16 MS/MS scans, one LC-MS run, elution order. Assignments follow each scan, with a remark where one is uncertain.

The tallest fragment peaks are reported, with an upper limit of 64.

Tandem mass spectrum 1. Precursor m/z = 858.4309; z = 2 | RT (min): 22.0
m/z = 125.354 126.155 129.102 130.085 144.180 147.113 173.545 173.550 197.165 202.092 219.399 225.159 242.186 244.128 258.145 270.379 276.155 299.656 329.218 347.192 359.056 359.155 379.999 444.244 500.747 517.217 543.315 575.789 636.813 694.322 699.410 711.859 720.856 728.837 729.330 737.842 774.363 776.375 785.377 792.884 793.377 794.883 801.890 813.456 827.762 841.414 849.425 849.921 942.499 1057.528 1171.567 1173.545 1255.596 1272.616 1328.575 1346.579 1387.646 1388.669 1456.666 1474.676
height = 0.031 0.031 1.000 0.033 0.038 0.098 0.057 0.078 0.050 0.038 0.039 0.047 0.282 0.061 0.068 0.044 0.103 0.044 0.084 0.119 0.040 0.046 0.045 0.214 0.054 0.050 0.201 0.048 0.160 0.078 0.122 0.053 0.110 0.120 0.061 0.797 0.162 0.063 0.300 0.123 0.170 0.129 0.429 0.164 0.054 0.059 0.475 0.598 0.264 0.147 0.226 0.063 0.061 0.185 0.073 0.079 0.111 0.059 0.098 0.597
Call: LKSDTNDENRPVAEK, confident
Calculated mass: 1714.8486 Da | Precursor mass error: -0.8 ppm | Bonds covered: 13 of 14 | Order taken from the database: P11-V12
Fragment matches: 129.102 y1-18 | 130.085 y1-17 | 147.113 y1 | 225.159 b2-17 | 242.186 b2 | 258.145 y2-18 | 276.155 y2 | 329.218 b3 | 347.192 y3 | 444.244 b4 | 543.315 y5 | 636.813 y11^2 | 694.322 y12^2 | 699.410 y6 | 720.856 b13^2 | 728.837 y13-18^2 | 729.330 y13-17^2 | 737.842 y13^2 | 774.363 b7 | 776.375 b14-18^2 | 785.377 b14^2 | 792.884 y14-18^2 | 793.377 y14-17^2 | 801.890 y14^2 | 813.456 y7 | 849.425 precursor-18^2 | 849.921 precursor-17^2 | 942.499 y8 | 1057.528 y9 | 1171.567 y10 | 1173.545 b10 | 1255.596 y11-17 | 1272.616 y11 | 1387.646 y12 | 1456.666 y13-18 | 1474.676 y13

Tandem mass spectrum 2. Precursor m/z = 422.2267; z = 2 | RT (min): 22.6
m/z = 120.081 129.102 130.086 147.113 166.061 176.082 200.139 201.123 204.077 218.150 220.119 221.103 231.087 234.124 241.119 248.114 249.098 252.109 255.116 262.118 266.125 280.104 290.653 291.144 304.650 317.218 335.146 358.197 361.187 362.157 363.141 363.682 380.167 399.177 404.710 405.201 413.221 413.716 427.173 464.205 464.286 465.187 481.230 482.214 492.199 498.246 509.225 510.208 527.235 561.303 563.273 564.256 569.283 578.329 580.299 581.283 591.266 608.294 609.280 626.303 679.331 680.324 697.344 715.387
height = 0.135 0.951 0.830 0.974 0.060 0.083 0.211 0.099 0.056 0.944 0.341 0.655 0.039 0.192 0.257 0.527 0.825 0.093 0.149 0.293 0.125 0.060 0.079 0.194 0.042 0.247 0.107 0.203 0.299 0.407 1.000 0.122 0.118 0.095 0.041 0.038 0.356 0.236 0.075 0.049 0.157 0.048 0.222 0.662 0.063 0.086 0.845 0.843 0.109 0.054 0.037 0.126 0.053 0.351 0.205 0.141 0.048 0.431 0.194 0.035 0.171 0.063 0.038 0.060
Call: QHNFVAK, confident
Calculated mass: 842.4399 Da | Precursor mass error: -1.2 ppm | Bonds covered: 6 of 6 | Order taken from the database: none
Fragment matches: 120.081 imm F | 129.102 y1-18 | 130.086 y1-17 | 147.113 y1 | 200.139 y2-18 | 201.123 y2-17 | 218.150 y2 | 234.124 int(NF-28) | 248.114 b2-18 | 249.098 b2-17 | 252.109 int(HN) | 255.116 b4-18^2 | 262.118 int(NF) | 266.125 b2 | 304.650 b5-18^2 | 317.218 y3 | 358.197 y6^2 | 361.187 int(NFV) | 362.157 b3-18 | 363.141 b3-17 | 380.167 b3 | 399.177 int(HNF) | 413.221 precursor-18^2 | 413.716 precursor-17^2 | 464.286 y4 | 498.246 int(HNFV) | 509.225 b4-18 | 510.208 b4-17 | 527.235 b4 | 561.303 y5-17 | 578.329 y5 | 608.294 b5-18 | 609.280 b5-17 | 626.303 b5 | 679.331 b6-18 | 697.344 b6 | 715.387 y6

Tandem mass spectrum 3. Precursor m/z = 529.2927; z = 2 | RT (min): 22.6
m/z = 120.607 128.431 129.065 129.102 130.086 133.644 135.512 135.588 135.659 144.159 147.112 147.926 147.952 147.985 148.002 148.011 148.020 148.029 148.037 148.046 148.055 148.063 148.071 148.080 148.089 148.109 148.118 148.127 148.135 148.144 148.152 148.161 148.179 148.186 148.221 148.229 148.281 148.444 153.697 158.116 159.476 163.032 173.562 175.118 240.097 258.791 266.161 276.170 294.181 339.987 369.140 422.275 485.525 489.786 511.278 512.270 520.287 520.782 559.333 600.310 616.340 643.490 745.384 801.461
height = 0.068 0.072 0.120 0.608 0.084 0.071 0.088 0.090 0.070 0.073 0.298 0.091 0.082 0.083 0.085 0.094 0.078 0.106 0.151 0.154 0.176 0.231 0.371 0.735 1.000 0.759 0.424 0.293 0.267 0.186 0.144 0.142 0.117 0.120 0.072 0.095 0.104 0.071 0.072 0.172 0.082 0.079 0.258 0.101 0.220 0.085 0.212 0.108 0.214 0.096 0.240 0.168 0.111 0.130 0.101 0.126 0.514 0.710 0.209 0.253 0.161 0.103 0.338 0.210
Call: QQELHKFK, confident
Calculated mass: 1056.5716 Da | Precursor mass error: -0.7 ppm | Bonds covered: 5 of 7 | Order taken from the database: E3-L4
Fragment matches: 129.102 y1-18 | 130.086 y1-17 | 147.112 y1 | 240.097 b2-17 | 276.170 y2-18 | 294.181 y2 | 369.140 b3-17 | 422.275 y3 | 520.287 precursor-18^2 | 520.782 precursor-17^2 | 559.333 y4 | 801.461 y6

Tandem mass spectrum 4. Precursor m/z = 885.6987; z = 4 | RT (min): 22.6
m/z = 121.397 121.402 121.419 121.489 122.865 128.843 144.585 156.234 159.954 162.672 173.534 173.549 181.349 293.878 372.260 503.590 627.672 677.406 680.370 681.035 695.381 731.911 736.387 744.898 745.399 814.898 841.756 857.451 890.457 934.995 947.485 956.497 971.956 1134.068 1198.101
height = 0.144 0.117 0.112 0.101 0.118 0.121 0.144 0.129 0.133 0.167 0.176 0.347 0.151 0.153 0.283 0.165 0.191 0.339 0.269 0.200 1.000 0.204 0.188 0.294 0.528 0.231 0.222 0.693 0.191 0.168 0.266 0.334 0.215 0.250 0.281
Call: APPRPHKAPAQHAEPQPTPEQQQQSSESQPKK, tentative
Fragment matches: 372.260 y3 | 680.370 b13^2 | 736.387 b14-17^2 | 744.898 b14^2 | 745.399 b14^2 13C | 814.898 y14^2 | 857.451 b16^2 | 890.457 y8 | 947.485 b18-18^2 | 956.497 b18^2

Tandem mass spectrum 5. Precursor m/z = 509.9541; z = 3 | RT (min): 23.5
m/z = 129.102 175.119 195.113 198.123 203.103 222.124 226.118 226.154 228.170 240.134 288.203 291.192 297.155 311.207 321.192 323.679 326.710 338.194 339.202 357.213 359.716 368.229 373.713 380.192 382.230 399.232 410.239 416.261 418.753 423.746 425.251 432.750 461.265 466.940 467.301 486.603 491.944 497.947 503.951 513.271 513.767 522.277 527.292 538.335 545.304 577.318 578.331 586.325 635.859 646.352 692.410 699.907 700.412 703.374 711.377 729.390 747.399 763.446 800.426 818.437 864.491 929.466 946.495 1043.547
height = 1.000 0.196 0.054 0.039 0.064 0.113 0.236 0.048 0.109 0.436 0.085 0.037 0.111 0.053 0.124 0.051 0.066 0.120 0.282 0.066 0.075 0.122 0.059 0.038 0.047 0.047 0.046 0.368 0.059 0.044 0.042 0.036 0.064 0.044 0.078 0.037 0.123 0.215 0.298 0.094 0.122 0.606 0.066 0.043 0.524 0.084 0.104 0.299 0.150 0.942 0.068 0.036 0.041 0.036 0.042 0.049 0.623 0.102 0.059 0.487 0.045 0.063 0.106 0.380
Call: EKVKPQATTEQLR, confident
Calculated mass: 1526.8417 Da | Precursor mass error: -0.8 ppm | Bonds covered: 12 of 12 | Order taken from the database: none
Fragment matches: 175.119 y1 | 198.123 int(PQ-28) | 203.103 int(TT) | 226.118 int(PQ) | 226.154 int(KP) | 228.170 int(KV) | 240.134 b2-18 | 288.203 y2 | 297.155 int(PQA) | 323.679 y5^2 | 339.202 b3-18 | 357.213 b3 | 382.230 b7-18^2 | 399.232 y3-17 | 416.261 y3 | 425.251 int(KPQA) | 432.750 b8-18^2 | 466.940 y12^3 | 467.301 b4-18 | 503.951 precursor-18^3 | 513.271 y9-18^2 | 513.767 y9-17^2 | 522.277 y9^2 | 527.292 y4-18 | 545.304 y4 | 577.318 y10-18^2 | 586.325 y10^2 | 635.859 y11^2 | 646.352 y5 | 692.410 b6-18 | 699.907 y12^2 | 700.412 y12^2 13C | 729.390 y6-18 | 747.399 y6 | 763.446 b7-18 | 800.426 y7-18 | 818.437 y7 | 864.491 b8-18 | 929.466 y8-17 | 946.495 y8 | 1043.547 y9

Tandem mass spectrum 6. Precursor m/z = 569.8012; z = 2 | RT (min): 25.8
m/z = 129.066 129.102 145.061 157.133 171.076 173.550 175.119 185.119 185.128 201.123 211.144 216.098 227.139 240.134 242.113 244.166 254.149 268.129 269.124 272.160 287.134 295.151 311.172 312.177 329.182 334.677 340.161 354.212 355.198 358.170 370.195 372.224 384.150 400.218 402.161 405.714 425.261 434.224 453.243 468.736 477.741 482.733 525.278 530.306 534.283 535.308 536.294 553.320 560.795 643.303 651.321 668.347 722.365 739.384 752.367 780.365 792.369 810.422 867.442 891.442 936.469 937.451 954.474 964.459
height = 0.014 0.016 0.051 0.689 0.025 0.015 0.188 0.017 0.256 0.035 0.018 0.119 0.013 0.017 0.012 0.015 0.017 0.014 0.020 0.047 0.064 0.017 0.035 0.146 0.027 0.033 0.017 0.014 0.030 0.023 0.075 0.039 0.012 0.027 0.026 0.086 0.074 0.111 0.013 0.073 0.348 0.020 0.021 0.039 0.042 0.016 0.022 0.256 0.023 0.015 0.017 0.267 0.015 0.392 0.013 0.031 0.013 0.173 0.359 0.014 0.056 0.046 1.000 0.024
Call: ALSGAADQLHR, confident
Calculated mass: 1137.5891 Da | Precursor mass error: -1.1 ppm | Bonds covered: 10 of 10 | Order taken from the database: none
Fragment matches: 129.066 int(GA) | 145.061 int(SG) | 157.133 a2 | 175.119 y1 | 185.128 b2 | 201.123 int(LS) | 216.098 int(SGA) | 244.166 a3 | 254.149 b3-18 | 272.160 b3 | 287.134 int(SGAA) | 295.151 y2-17 | 311.172 b4-18 | 312.177 y2 | 329.182 b4 | 334.677 y5^2 | 370.195 y6^2 | 372.224 a5 | 400.218 b5 | 405.714 y7^2 | 425.261 y3 | 434.224 y8^2 | 453.243 b6-18 | 468.736 y9-18^2 | 477.741 y9^2 | 525.278 y10-18^2 | 534.283 y10^2 | 535.308 y4-18 | 536.294 y4-17 | 553.320 y4 | 560.795 precursor-18^2 | 651.321 y5-17 | 668.347 y5 | 739.384 y6 | 810.422 y7 | 867.442 y8 | 936.469 y9-18 | 937.451 y9-17 | 954.474 y9

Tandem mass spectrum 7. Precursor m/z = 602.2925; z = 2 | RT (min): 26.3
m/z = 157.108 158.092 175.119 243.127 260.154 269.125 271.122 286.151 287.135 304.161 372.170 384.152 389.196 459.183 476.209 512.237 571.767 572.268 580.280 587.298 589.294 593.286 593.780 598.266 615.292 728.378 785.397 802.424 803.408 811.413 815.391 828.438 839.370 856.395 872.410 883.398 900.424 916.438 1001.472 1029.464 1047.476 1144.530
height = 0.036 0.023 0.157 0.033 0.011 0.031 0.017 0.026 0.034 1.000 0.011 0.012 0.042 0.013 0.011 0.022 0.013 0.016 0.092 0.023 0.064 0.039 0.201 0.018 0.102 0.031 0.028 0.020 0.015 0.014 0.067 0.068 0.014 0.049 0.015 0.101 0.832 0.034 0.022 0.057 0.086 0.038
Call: RMTPDLADER, confident
Calculated mass: 1202.5714 Da | Precursor mass error: -0.8 ppm | Bonds covered: 6 of 9 | Order taken from the database: P4-A7
Fragment matches: 157.108 y1-18 | 158.092 y1-17 | 175.119 y1 | 260.154 a2 | 271.122 b2-17 | 286.151 y2-18 | 287.135 y2-17 | 304.161 y2 | 372.170 b3-17 | 389.196 b3 | 512.237 int(PDLAD) | 593.286 precursor-18^2 | 593.780 precursor-17^2 | 785.397 b7 | 815.391 y7 | 883.398 b8-17 | 900.424 b8 | 916.438 y8 | 1001.472 a9 | 1029.464 b9 | 1047.476 y9

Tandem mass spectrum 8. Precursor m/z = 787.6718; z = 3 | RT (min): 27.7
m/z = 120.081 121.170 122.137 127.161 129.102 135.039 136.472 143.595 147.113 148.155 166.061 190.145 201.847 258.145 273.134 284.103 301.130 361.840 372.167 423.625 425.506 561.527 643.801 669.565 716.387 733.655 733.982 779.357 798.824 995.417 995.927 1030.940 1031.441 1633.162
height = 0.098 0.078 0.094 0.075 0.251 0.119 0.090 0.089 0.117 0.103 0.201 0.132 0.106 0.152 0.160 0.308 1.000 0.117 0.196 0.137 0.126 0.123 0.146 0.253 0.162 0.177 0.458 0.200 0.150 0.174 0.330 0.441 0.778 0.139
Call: YHAGERPYVC[Carbamidomethyl]SDC[Carbamidomethyl]GESFAQK, tentative
Fragment matches: 120.081 imm F | 129.102 y1-18 | 147.113 y1 | 258.145 y2-17 | 273.134 a2 | 301.130 b2 | 372.167 b3 | 995.417 y17^2 | 995.927 y17^2 13C | 1030.940 y18^2 | 1031.441 y18^2 13C

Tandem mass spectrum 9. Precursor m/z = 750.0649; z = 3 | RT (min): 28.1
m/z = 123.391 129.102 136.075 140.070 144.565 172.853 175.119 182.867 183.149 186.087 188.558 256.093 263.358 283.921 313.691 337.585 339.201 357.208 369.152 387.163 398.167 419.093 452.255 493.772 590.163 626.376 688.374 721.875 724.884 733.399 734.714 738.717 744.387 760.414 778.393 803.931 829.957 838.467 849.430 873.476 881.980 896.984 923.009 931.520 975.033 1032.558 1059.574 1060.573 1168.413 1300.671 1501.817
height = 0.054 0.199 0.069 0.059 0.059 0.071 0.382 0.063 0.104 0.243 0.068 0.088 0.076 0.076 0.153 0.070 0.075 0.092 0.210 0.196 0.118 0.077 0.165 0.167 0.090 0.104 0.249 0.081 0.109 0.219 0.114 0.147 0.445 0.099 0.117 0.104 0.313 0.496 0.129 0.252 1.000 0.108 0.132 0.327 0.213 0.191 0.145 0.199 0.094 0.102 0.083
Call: ANNSVSPIPRPESSVSPPTRR, confident
Calculated mass: 2247.1720 Da | Precursor mass error: +0.4 ppm | Bonds covered: 10 of 20 | Order taken from the database: A1-N2, P7-I8, P9-E12, S13-V15, P17-R20
Fragment matches: 175.119 y1 | 186.087 b2 | 313.691 y5^2 | 357.208 y6^2 | 369.152 b4-18 | 387.163 b4 | 493.772 y9^2 | 626.376 y5 | 688.374 y19^3 | 724.884 y13-17^2 | 733.399 y13^2 | 744.387 precursor-17^3 | 829.957 y15-17^2 | 838.467 y15^2 | 873.476 y16-17^2 | 881.980 y16^2 | 923.009 y17-17^2 | 931.520 y17^2 | 975.033 y18^2

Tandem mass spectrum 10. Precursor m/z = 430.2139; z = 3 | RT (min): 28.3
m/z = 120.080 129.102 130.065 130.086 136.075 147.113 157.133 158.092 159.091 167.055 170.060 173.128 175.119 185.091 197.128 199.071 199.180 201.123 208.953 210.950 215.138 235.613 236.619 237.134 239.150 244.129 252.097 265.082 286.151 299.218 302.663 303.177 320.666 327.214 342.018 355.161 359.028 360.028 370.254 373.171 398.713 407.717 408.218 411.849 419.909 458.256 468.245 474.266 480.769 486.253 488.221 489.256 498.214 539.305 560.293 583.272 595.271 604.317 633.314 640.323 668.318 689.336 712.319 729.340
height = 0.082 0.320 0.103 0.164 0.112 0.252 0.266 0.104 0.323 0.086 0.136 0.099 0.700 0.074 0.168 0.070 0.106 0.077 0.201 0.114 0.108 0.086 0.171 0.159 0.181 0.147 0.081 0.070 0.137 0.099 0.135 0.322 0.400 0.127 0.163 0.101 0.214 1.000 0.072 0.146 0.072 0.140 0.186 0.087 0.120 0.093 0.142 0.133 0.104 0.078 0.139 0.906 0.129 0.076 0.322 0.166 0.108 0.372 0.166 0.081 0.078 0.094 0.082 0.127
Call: KDELNEAWQR, confident
Calculated mass: 1287.6208 Da | Precursor mass error: -0.7 ppm | Bonds covered: 8 of 9 | Order taken from the database: K1-D2
Fragment matches: 158.092 y1-17 | 159.091 imm W | 175.119 y1 | 236.619 y3-17^2 | 244.129 b2 | 286.151 y2-17 | 303.177 y2 | 355.161 b3-18 | 373.171 b3 | 468.245 b4-18 | 486.253 b4 | 489.256 y3 | 560.293 y4 | 583.272 b5-17 | 689.336 y5 | 712.319 b6-17 | 729.340 b6

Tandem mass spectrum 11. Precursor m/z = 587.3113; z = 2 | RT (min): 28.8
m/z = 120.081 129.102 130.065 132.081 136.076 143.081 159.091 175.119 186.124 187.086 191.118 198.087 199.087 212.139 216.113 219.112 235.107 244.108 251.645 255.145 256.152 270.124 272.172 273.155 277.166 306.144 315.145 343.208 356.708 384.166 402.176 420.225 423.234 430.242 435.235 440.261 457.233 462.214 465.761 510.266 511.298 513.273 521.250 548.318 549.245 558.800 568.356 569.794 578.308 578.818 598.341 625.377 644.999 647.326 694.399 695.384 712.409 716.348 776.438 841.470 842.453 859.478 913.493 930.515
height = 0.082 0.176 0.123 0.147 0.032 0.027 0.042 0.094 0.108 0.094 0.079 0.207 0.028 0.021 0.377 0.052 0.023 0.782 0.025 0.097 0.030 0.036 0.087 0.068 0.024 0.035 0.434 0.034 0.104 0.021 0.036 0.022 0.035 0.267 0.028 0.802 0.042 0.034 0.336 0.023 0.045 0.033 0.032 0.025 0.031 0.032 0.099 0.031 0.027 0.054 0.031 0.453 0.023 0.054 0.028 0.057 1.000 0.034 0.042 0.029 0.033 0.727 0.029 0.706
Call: GWAFSGKPAPR, confident
Calculated mass: 1172.6091 Da | Precursor mass error: -0.9 ppm | Bonds covered: 10 of 10 | Order taken from the database: none
Fragment matches: 120.081 imm F | 159.091 imm W | 175.119 y1 | 186.124 int(GK) | 191.118 int(AF-28) | 216.113 a2 | 219.112 int(AF) | 235.107 int(FS) | 244.108 b2 | 255.145 y2-17 | 272.172 y2 | 273.155 int(SGK) | 306.144 int(AFS) | 315.145 b3 | 343.208 y3 | 356.708 y7^2 | 420.225 int(FSGK) | 423.234 y4-17 | 430.242 y8^2 | 440.261 y4 | 462.214 b4 | 465.761 y9^2 | 521.250 a5 | 549.245 b5 | 558.800 y10^2 | 568.356 y5 | 578.308 precursor-18^2 | 625.377 y6 | 694.399 y7-18 | 695.384 y7-17 | 712.409 y7 | 716.348 b7-18 | 841.470 y8-18 | 842.453 y8-17 | 859.478 y8 | 913.493 y9-17 | 930.515 y9

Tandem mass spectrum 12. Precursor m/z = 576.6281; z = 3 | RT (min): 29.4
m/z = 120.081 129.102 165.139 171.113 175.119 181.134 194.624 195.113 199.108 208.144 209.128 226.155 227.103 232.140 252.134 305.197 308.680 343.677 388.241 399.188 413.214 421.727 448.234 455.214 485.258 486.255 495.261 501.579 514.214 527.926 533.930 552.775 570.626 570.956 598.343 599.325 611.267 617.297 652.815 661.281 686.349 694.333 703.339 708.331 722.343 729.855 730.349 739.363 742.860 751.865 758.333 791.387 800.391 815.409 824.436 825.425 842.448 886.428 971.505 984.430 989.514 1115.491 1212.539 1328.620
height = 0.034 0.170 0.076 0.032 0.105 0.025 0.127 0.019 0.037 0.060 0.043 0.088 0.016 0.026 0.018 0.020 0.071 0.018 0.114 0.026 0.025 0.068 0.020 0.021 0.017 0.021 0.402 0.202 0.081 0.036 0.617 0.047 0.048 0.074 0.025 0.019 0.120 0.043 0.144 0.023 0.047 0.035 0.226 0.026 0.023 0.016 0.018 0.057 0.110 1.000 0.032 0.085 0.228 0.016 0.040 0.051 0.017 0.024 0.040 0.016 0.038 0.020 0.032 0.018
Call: KPPTAEDFPELDGRR, confident
Calculated mass: 1726.8638 Da | Precursor mass error: -0.8 ppm | Bonds covered: 12 of 14 | Order taken from the database: P9-E10, G13-R14
Fragment matches: 120.081 imm F | 171.113 int(PT-28) | 175.119 y1 | 194.624 y3^2 | 195.113 int(PP) | 199.108 int(PT) | 208.144 b2-18 | 209.128 b2-17 | 226.155 b2 | 227.103 int(PE) | 252.134 y4^2 | 305.197 b3-18 | 308.680 y5^2 | 388.241 y3 | 399.188 int(PTAE) | 413.214 y7-17^2 | 421.727 y7^2 | 455.214 int(PELD) | 485.258 y4-18 | 486.255 y8-18^2 | 495.261 y8^2 | 501.579 y13^3 | 514.214 int(PTAED) | 533.930 y14^3 | 552.775 y9^2 | 570.626 precursor-18^3 | 570.956 precursor-17^3 | 598.343 y5-18 | 599.325 y5-17 | 611.267 int(PPTAED) | 617.297 y10^2 | 652.815 y11^2 | 661.281 int(PTAEDF) | 694.333 y12-18^2 | 703.339 y12^2 | 739.363 b7 | 742.860 y13-18^2 | 751.865 y13^2 | 791.387 y14-18^2 | 800.391 y14^2 | 824.436 y7-18 | 825.425 y7-17 | 842.448 y7 | 886.428 b8 | 971.505 y8-18 | 989.514 y8

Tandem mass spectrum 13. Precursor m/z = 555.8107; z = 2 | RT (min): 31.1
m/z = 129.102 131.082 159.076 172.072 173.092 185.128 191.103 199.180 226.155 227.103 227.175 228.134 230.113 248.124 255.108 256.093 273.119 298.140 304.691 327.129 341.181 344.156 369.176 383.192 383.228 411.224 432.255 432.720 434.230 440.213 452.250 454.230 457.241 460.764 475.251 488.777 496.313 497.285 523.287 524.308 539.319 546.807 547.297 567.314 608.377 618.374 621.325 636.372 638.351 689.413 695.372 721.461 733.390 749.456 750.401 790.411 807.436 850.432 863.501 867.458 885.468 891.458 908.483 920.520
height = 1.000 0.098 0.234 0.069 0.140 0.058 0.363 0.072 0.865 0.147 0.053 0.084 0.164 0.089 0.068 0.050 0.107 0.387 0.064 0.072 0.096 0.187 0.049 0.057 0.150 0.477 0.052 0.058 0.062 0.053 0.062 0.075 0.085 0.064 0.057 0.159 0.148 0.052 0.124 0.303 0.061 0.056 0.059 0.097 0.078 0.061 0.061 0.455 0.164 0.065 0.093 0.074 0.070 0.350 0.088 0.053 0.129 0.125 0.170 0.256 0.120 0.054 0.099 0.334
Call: KPDAVLENPK, leaning
Fragment matches: 129.102 y1-18 | 226.155 b2 | 341.181 b3 | 434.230 b8^2 | 546.807 precursor-18^2 | 547.297 precursor-17^2 | 850.432 b8-17 | 867.458 b8 | 885.468 y8

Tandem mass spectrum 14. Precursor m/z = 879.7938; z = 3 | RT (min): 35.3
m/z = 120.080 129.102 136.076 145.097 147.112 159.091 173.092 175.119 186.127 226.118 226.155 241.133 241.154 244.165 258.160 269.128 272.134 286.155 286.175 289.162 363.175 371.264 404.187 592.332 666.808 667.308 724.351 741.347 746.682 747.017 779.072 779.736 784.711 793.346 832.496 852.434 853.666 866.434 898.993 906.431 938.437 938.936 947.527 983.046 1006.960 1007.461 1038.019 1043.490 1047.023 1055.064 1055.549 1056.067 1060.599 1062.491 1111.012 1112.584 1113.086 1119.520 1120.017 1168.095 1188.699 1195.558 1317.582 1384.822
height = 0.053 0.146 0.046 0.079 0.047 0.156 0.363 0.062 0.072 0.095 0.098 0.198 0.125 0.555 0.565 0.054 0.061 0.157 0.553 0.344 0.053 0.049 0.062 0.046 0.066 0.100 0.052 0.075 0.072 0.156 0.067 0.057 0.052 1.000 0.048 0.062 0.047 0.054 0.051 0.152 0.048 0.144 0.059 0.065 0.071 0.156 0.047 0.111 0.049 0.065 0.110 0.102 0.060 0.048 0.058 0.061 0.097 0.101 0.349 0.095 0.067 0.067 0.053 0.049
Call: WVQDGSPAHSSTPVKIDTLQFVPK, confident
Calculated mass: 2636.3599 Da | Precursor mass error: -0.1 ppm | Bonds covered: 12 of 23 | Order taken from the database: W1-V2, G5-S6, P7-A8, H9-T12, P13-V14, T18-V22
Fragment matches: 120.080 imm F | 129.102 y1-18 | 147.112 y1 | 159.091 imm W | 226.155 y2-18 | 244.165 y2 | 258.160 a2 | 286.155 b2 | 666.808 b13-18^2 | 667.308 b13-18^2 13C | 832.496 y7 | 898.993 y16^2 | 947.527 y8 | 983.046 y18^2 | 1055.064 y20^2 | 1060.599 y9 | 1112.584 y21^2 | 1113.086 y21^2 13C | 1168.095 y22-17^2 | 1188.699 y10 | 1384.822 y12

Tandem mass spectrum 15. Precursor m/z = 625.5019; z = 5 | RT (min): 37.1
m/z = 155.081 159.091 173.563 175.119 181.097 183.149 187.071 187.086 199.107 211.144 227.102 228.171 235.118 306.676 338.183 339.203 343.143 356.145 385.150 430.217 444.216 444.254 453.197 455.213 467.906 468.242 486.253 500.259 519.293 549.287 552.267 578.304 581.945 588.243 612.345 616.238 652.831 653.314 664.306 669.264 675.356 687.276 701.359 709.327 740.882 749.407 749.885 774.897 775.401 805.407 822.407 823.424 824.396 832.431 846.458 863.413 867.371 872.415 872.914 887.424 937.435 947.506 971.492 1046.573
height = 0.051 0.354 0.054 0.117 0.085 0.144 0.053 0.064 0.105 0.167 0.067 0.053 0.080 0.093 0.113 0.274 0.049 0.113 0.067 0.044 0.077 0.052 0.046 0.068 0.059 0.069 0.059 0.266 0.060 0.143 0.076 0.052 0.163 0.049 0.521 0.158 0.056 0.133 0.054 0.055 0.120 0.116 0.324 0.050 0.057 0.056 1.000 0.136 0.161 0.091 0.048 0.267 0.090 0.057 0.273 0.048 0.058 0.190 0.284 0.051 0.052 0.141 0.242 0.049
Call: ESWPGMGSGEAPTPLQPPEEVTPHPATPAR, fairly confident
Calculated mass: 3122.4767 Da | Precursor mass error: -1.2 ppm | Bonds covered: 10 of 29 | Order taken from the database: E1-Q16, P25-A26, T27-A29
Fragment matches: 155.081 int(PG) | 159.091 imm W | 175.119 y1 | 181.097 int(PT-18) | 183.149 int(PL-28) | 187.071 int(GE) | 199.107 int(PT) | 211.144 int(PL) | 227.102 int(PE) | 235.118 int(PH) | 306.676 y6^2 | 339.203 int(PLQ) | 343.143 int(PGMG) | 356.145 int(PEE) | 385.150 b3-18 | 444.254 y4 | 453.197 int(PPEE) | 455.213 int(PEEV) | 467.906 y13^3 | 468.242 y13^3 13C | 500.259 y14^3 | 552.267 int(PPEEV) | 612.345 y6 | 652.831 y12^2 | 653.314 int(PPEEVT) | 701.359 y13^2 | 740.882 y14-18^2 | 749.407 y7 | 749.885 y14^2 | 805.407 y15-17^2 | 846.458 y8 | 947.506 y9 | 1046.573 y10

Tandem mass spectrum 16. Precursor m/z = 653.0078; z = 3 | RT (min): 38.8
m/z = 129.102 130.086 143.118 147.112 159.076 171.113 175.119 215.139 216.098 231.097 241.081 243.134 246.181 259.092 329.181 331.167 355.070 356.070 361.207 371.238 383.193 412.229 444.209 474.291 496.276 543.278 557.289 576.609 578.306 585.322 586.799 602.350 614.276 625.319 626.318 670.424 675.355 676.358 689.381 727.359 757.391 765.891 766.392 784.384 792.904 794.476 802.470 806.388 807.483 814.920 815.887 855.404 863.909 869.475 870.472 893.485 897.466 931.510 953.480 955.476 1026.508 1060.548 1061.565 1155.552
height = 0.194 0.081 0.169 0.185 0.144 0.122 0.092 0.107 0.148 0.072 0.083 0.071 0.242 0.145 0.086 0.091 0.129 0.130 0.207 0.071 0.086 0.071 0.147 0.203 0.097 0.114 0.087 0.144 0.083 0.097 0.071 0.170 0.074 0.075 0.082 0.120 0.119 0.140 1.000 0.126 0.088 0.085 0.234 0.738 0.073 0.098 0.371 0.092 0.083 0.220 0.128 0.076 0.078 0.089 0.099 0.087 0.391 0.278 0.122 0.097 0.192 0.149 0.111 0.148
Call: ASDKPDLGLEELSQLDVK, confident
Calculated mass: 1956.0052 Da | Precursor mass error: -1.8 ppm | Bonds covered: 13 of 17 | Order taken from the database: A1-S2, D3-D6
Fragment matches: 129.102 y1-18 | 130.086 y1-17 | 143.118 int(LG-28) | 147.112 y1 | 159.076 b2 | 171.113 int(LG) | 215.139 int(LE-28) | 216.098 int(SQ) | 231.097 int(EE-28) | 241.081 int(EE-18) | 243.134 int(LE) | 246.181 y2 | 259.092 int(EE) | 329.181 int(LSQ) | 361.207 y3 | 383.193 int(PDLG) | 444.209 int(SQLD) | 474.291 y4 | 496.276 int(PDLGL) | 585.322 y5-17 | 602.350 y5 | 614.276 b6 | 625.319 int(PDLGLE) | 689.381 y6 | 727.359 b7 | 784.384 b8 | 802.470 y7 | 869.475 a9 | 870.472 a9 13C | 897.466 b9 | 931.510 y8 | 1026.508 b10 | 1060.548 y9 | 1155.552 b11

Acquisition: The digestion used trypsin. Instrument of acquisition: Orbitrap Fusion.